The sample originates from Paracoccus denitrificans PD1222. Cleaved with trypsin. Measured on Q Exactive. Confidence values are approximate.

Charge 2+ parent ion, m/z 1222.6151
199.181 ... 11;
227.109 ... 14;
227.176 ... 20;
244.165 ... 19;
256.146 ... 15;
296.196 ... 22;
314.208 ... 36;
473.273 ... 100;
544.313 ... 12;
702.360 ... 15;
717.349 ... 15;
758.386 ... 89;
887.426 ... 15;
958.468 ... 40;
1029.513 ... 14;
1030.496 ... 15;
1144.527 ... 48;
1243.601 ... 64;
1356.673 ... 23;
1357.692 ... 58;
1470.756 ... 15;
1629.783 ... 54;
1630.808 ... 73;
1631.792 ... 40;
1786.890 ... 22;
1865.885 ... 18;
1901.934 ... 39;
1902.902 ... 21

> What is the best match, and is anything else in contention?
- ILSMVDGVC[+57.0215]LLVDAAEGPMPQTK (99%)

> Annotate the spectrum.
mz,ion
199.181,a2
227.176,b2
296.196,b3-H2O
314.208,b3
473.273,y4
544.313,b5
758.386,y7
887.426,y8
958.468,y9
1029.513,y10
1144.527,y11
1243.601,y12
1356.673,y13
1629.783,y15

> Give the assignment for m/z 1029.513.
The signal at m/z 1029.513 is annotated y10: the last 10 residues (AAEGPMPQTK), charge 1+.